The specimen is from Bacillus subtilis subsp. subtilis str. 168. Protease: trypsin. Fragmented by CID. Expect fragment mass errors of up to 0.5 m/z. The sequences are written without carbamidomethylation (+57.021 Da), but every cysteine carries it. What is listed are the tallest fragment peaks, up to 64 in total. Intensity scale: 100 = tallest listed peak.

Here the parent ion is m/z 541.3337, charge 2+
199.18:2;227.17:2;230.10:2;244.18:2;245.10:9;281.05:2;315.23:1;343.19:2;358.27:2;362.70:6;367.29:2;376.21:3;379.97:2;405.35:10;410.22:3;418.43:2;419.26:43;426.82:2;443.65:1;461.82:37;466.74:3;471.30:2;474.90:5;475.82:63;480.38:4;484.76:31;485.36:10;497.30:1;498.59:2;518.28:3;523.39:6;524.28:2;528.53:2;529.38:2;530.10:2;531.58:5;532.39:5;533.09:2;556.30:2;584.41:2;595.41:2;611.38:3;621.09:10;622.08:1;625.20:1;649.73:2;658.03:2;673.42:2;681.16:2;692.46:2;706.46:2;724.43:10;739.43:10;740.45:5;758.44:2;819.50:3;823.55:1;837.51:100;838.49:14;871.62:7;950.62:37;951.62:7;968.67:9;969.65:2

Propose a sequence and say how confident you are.
IPIRDELLL 0.99

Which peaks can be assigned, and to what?
227.17  y2-H2O
245.10  y2
358.27  y3
379.97  y6++
419.26  b7++
475.82  b8++ or y8-H2O++
480.38  b4
484.76  y8++
532.39  precursor-H2O++
595.41  b5
724.43  b6
819.50  b7-H2O
837.51  b7
838.49  b7 M+1
871.62  y7
950.62  b8
968.67  y8
969.65  y8 M+1

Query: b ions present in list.
b4, b5, b6, b7 and b8.

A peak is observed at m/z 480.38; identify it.
The signal at m/z 480.38 is annotated b4: the first 4 residues (IPIR), charge 1+.

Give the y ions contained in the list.
y2, y3, y6, y7 and y8.

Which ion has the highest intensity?
The peak at m/z 837.51 is assigned to b7, which represents the first 7 residues (IPIRDEL), charge 1+.